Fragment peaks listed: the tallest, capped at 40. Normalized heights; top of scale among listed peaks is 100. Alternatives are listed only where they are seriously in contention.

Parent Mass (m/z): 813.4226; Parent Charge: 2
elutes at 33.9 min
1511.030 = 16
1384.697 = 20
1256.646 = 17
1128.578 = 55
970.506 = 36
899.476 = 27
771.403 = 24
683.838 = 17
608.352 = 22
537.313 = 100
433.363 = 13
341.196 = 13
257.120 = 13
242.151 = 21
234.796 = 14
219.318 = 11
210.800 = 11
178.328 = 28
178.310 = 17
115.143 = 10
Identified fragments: 242.151 (b2) | 537.313 (y5) | 608.352 (y6) | 683.838 (y13-H2O++) | 771.403 (y7) | 899.476 (y8) | 970.506 (y9) | 1128.578 (y11) | 1256.646 (y12) | 1384.697 (y13)
Plausible peptides: {"LQQQGTAQYAPPAPR": "99%"}
Molecular formula: C71H112N22O22
Precursor error: -0.9 ppm
Explained intensity: 70%
Bond coverage: 8 of 14
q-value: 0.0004
Observed mass: 1624.831 Da
Residues whose order the peaks leave open: L1-Q2, G5-T6, P11-R15

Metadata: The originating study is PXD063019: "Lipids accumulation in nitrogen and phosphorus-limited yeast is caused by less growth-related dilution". The study's record names Yarrowia lipolytica and Rhodotorula toruloides. Proteins were digested with trypsin. The spectra were recorded with HCD fragmentation.